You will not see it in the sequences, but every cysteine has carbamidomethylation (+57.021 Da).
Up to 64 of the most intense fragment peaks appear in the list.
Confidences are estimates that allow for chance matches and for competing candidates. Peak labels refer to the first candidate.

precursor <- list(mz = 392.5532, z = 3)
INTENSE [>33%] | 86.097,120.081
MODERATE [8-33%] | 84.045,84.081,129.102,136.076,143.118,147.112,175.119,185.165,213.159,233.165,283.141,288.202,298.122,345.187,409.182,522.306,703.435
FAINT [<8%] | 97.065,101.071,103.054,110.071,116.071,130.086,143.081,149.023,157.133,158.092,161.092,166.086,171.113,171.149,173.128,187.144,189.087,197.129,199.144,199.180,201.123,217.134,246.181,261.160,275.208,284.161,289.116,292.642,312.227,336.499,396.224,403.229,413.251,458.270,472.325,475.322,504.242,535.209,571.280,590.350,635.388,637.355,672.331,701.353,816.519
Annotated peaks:
| m/z | ion |
|---|---|
| 84.045 | imm Q-17 |
| 86.097 | imm L/I |
| 101.071 | imm Q |
| 158.092 | y1-17 |
| 175.119 | y1 |
| 185.165 | a2 |
| 213.159 | b2 |
| 312.227 | b3 |
| 345.187 | y3-64 |
| 409.182 | y3 |
| 458.270 | y4-64 |
| 637.355 | b6-17 |
| 701.353 | y6-64 |
Putative peptide: VLVVDQLSM(ox)R, probability 90%
Chemical formula: C50H90N14O16S; Calculated monoisotopic mass: 1174.6380 Da; Precursor error: -0.2 ppm; Share of listed intensity explained: 30%; Cleavages seen: 4 of 9; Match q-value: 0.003; Organism: Mus musculus; Observed mass: 1174.638 Da

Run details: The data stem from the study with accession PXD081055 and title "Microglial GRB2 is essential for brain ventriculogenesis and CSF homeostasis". In terms of species, the sample is from Mus musculus. Sample conditions: material: whole brain; genotype: wild type (Grb2 fl/fl control). The protease used was trypsin. Setup: Q Exactive Plus, HCD.